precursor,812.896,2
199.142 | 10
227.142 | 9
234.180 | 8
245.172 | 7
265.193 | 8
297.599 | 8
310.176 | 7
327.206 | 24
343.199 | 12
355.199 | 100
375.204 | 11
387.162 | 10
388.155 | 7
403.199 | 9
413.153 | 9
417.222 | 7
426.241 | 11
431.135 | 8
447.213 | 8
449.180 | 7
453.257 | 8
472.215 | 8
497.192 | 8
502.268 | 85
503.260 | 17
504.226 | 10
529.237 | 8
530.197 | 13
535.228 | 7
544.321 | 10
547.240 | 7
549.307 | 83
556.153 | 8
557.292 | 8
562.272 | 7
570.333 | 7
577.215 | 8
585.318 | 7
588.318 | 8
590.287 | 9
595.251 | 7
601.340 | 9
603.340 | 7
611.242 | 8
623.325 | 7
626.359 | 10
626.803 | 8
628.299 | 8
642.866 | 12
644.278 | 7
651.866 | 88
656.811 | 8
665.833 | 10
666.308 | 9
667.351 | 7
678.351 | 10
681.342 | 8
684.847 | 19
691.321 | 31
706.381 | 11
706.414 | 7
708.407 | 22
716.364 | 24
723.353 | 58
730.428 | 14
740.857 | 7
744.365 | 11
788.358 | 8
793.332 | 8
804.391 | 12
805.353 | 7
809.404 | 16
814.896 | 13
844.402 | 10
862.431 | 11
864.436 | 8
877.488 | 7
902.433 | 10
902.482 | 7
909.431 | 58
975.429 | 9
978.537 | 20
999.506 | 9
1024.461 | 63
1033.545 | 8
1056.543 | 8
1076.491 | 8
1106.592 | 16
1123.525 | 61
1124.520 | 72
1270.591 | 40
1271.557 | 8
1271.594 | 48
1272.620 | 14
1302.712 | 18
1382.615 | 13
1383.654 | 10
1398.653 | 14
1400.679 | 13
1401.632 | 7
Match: [Delta:H(2)C(2)]-SIQFVDWC[Propionamide]PTGFK
Confidence in the match: highly likely, 85%
Matched intensity: 52% | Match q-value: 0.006 | Neutral mass: 1623.777 Da
Fragment assignments:
* 355.20 = b3
* 502.27 = b4
* 549.31 = y5
* 1124.52 = y9 isotope
* 1024.46 = y8
* 1123.53 = y9
* 909.43 = y7
* 723.35 = y6
* 1271.59 = y10 isotope
* 1270.59 = y10
* 691.32 = y11-NH3^2+
* 716.36 = b6
* 327.21 = a3
* 1398.65 = y11
* 804.39 = precursor-NH3^2+
* 375.20 = internal-QFV
* 902.43 = b7
* 199.14 = a2
* 504.23 = y8-NH3^2+
* 403.20 = internal-PTGF
* 227.14 = b2
* 601.34 = b5
* 1076.49 = b8
* 626.80 = y10-H2O^2+
* 562.27 = y9^2+

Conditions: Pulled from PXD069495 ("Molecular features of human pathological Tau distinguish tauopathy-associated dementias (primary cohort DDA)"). The sample was obtained from Homo sapiens. Experimental condition: material: cerebral cortex; clinical group: Alzheimer disease; extract: sarkosyl-insoluble fraction. The peptides result from digestion with trypsin. Instrument: timsTOF Pro.